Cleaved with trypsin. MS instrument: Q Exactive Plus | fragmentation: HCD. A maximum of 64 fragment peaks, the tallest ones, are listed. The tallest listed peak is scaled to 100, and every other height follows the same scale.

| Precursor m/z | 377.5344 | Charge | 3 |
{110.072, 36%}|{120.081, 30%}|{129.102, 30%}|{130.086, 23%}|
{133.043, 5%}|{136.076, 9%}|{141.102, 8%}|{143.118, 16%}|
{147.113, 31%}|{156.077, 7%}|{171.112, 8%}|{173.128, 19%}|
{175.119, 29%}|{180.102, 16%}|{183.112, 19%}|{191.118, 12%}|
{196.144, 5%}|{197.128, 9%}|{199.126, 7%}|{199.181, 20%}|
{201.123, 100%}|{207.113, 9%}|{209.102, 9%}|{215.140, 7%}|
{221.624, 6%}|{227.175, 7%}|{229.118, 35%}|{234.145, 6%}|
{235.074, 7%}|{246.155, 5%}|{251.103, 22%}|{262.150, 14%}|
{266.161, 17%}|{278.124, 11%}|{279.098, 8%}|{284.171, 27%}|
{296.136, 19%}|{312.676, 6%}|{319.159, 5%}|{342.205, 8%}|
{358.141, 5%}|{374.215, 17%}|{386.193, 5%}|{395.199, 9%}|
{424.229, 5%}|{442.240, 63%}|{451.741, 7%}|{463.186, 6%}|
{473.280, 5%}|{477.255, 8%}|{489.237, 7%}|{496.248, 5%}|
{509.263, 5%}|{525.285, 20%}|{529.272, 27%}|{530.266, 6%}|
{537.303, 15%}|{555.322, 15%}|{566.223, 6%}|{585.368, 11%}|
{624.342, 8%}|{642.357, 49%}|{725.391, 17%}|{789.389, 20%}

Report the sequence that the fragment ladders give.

The precursor, m/z 377.5344 with charge state 3+, has neutral mass 1129.581 Da.

We read the y series from the C-terminus, starting from water plus a proton (19.018):
y1 147.113: +128.095 = K
y2 284.171: +137.058 = H
y4 442.240: +158.069 = perhaps A + S, or G + T (order unknown)
y5 555.322: +113.082 = L/I
y6 642.357: +87.035 = S
y7 789.389: +147.032 = M(+15.99)
Between the last y ion and the whole peptide (MH+): 341.20 = an unassigned stretch

b ladder as read from the N-terminus, with a proton (1.007) as the base:
b2 229.118: +228.111 = perhaps D + L/I, or E + V, or M + P (order unknown)
b3 342.205: +113.087 = L/I
b4 489.237: +147.032 = M(+15.99)

Sequence with mass gaps: [228.111 Da]LM[Oxidation]SL[158.069 Da]HK. Each L may be isoleucine.

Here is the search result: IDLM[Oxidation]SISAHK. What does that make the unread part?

Gap 228.111 -> ID (228.111)
Gap 158.069 -> SA (158.069)
Total: 1129.580 Da calculated, 1129.581 Da from the precursor.

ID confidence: 99%
Annotation: y1 at 147.113, y2 at 284.171, y4 at 442.240, y4++ at 221.624, y5 at 555.322, y6 at 642.357, y7 at 789.389, y7++ at 395.199, y8++ at 451.741, b2 at 229.118, b3 at 342.205, b4 at 489.237, y1-H2O at 129.102, y1-NH3 at 130.086, y2-H2O at 266.161, y4-H2O at 424.229, y6-H2O at 624.342, y6-H2O++ at 312.676, y7-CH4SO at 725.391, y7-H2O++ at 386.193, a2 at 201.123, int. AH at 209.102, int. M[Oxidation]S at 235.074, int. SAH-H2O at 278.124, int. SAH at 296.136, int. DLM[Oxidation]S at 463.186, immonium H at 110.072